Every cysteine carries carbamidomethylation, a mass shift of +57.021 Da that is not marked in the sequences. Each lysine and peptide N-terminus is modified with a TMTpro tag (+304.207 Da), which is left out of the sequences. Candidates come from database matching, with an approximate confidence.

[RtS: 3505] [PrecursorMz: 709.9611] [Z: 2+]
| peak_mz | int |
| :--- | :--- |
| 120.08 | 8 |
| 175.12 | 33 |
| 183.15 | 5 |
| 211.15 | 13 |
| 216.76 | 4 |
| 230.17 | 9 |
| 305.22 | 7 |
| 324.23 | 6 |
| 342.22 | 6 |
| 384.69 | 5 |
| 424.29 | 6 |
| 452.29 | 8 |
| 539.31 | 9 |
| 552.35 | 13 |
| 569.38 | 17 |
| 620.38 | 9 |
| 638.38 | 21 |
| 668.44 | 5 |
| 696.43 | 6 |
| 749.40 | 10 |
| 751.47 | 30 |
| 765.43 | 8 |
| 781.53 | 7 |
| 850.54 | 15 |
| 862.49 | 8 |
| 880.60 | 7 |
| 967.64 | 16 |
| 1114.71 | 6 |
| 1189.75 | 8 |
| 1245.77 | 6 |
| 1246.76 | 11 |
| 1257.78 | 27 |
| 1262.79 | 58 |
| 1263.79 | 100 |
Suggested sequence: FSVLVPLLAR
Match confidence: high
Next best: n/a
PTMs: only the fixed ones; Formula: C62[13C]7H116N14[15N]2O15; Mass error: +6.7 ppm; Backbone bonds with an ion: 6 of 9; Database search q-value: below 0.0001; Species: Mus musculus
Interpreted peaks: [(175.12, "y1"), (751.47, "b4"), (638.38, "b3"), (569.38, "y5"), (967.64, "y9"), (850.54, "b5"), (552.35, "y5-NH3"), (211.15, "int. PL"), (539.31, "b2"), (620.38, "b3-H2O"), (452.29, "b1"), (120.08, "F immonium"), (781.53, "y7"), (880.60, "y8"), (424.29, "a1"), (324.23, "int. PLL"), (342.22, "y3-NH3"), (183.15, "int. PL-CO"), (668.44, "y6")]

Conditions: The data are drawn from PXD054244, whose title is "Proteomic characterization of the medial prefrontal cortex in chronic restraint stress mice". The sample analysed here came from Mus musculus. Conditions of this sample: material: medial prefrontal cortex. The peptides come from proteins digested with trypsin. Measurements were performed with Orbitrap Fusion Lumos as the instrument.